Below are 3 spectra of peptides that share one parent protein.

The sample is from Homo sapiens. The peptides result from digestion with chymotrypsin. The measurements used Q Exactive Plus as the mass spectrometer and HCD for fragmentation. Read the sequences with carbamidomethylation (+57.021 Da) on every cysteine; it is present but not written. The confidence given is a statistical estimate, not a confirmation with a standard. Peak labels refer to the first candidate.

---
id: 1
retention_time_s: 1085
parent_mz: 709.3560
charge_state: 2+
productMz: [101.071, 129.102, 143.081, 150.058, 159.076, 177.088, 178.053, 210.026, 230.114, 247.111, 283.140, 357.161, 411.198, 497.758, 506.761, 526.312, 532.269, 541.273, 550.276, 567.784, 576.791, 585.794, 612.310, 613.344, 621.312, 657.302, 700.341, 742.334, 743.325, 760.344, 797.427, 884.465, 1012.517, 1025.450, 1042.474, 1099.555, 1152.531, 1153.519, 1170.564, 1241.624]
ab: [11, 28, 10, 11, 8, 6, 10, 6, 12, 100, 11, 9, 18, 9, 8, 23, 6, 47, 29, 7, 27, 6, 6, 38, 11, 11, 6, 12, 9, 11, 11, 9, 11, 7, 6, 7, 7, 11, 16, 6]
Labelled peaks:
* 177.088 = y2
* 526.312 = b5
* 613.344 = b6
* 797.427 = b8
* 884.465 = b9
* 1012.517 = b10
* 506.761 = b10^2
* 1099.555 = b11
* 550.276 = b11^2
* 1170.564 = b12
* 585.794 = b12^2
* 1241.624 = b13
* 621.312 = b13^2
* 159.076 = y2-H2O
* 230.114 = y3-H2O
* 497.758 = b10-H2O^2
* 541.273 = b11-H2O^2
* 576.791 = b12-H2O^2
* 612.310 = b13-H2O^2
* 700.341 = parent-H2O^2
* 143.081 = internal AA
* 101.071 = imm(Q)
Sequence: RGQLASPSSQSAAAS
Confidence: near certain, 99%
Alternatives: n/a

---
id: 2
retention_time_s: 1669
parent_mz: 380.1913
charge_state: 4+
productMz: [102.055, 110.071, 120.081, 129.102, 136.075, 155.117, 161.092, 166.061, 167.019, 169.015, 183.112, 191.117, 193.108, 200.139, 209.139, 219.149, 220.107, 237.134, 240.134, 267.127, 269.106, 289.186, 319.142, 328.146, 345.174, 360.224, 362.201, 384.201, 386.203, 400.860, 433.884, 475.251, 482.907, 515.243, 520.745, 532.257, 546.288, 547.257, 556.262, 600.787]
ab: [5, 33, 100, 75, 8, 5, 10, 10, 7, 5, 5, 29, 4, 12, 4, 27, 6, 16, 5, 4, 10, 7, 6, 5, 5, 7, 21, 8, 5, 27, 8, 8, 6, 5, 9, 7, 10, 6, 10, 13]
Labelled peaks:
* 161.092 = y2
* 289.186 = y3
* 360.224 = y4
* 475.251 = y5
* 546.288 = y6
* 532.257 = y10^2
* 600.787 = y11^2
* 400.860 = y11^3
* 433.884 = y12^3
* 482.907 = y13^3
* 191.117 = a2
* 200.139 = internal AK
* 209.139 = internal VH-CO
* 237.134 = internal VH
* 269.106 = internal HM
* 384.201 = internal FVH
* 386.203 = internal ADAK
* 515.243 = internal FVHM
* 102.055 = imm(E)
* 110.071 = imm(H)
* 120.081 = imm(F)
Sequence: AFVHMEKEADAKAA
Confidence: near certain, 99%
Alternatives: n/a

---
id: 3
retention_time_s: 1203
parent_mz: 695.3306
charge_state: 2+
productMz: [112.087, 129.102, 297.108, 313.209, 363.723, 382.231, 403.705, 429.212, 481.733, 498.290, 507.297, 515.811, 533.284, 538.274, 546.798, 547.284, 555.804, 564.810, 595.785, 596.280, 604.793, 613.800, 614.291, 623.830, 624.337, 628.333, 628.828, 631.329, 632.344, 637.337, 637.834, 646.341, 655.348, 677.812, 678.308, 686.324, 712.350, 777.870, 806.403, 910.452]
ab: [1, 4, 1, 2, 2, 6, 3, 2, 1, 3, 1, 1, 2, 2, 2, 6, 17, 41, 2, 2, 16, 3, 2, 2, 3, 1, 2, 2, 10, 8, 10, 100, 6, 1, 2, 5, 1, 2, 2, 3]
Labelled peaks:
* 297.108 = y2
* 712.350 = y6
* 910.452 = y8
* 313.209 = b2
* 678.308 = b5
* 806.403 = b6
* 403.705 = b6^2
* 547.284 = b9^2
* 604.793 = b10^2
* 382.231 = b3-H3PO4
* 481.733 = b8-H2O^2
* 498.290 = b9-H3PO4^2
* 538.274 = b9-H2O^2
* 555.804 = b10-H3PO4^2
* 595.785 = b10-H2O^2
* 596.280 = b10-NH3^2
* 646.341 = parent-H3PO4^2
* 686.324 = parent-H2O^2
* 112.087 = imm(R-NH3)
Sequence: RRS[Phospho]PTKSSLDY
Confidence: near certain, 99%
Alternatives: n/a

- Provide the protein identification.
  RNA-binding protein 14 (RBM14, Q96PK6).

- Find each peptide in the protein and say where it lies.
  AFVHMEKEADAKAA (115-128), RGQLASPSSQSAAAS (286-300), RRSPTKSSLDY (625-635).

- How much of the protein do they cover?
  40 of 669 residues, which is 6%.